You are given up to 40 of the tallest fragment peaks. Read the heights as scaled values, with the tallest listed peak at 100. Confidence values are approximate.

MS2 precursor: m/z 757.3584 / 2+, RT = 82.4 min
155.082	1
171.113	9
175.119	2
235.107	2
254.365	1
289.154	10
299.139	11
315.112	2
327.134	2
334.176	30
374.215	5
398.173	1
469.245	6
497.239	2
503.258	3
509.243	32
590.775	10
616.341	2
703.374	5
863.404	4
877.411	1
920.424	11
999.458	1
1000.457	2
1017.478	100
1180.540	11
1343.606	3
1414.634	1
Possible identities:
1. VAYYPGC(cam)SLEGAAR, probability 0.99
Chemical formula: C66H100N18O21S
Error: -0.6 ppm
Share of listed intensity explained: 95%
Backbone bonds with an ion: 11 of 13
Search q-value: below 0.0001
Species: Aquifex aeolicus
Observed mass: 1512.702 Da
Fragment assignments:
internal PG 155.082
b(2) 171.113
y(1) 175.119
internal AY 235.107
internal YY-CO 299.139
internal PGC(cam) 315.112
internal YY 327.134
b(3) 334.176
y(4) 374.215
internal AYY 398.173
a(4) 469.245
b(4) 497.239
y(5) 503.258
y(10)(2+) 509.243
y(11)(2+) 590.775
y(6) 616.341
y(7) 703.374
y(8) 863.404
y(9) 920.424
y(10)-H2O 999.458
y(10)-NH3 1000.457
y(10) 1017.478
y(11) 1180.540
y(12) 1343.606
y(13) 1414.634

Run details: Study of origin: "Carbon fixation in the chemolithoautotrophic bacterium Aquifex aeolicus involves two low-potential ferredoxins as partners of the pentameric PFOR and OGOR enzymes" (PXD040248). The biological material was derived from Aquifex aeolicus. Sample conditions: strain: VF5; material: cells; medium: SME mineral medium with H2/CO2 and thiosulfate; time: late exponential phase; extract: soluble fraction. Protease used: trypsin. MS/MS on Q Exactive, fragmentation by HCD.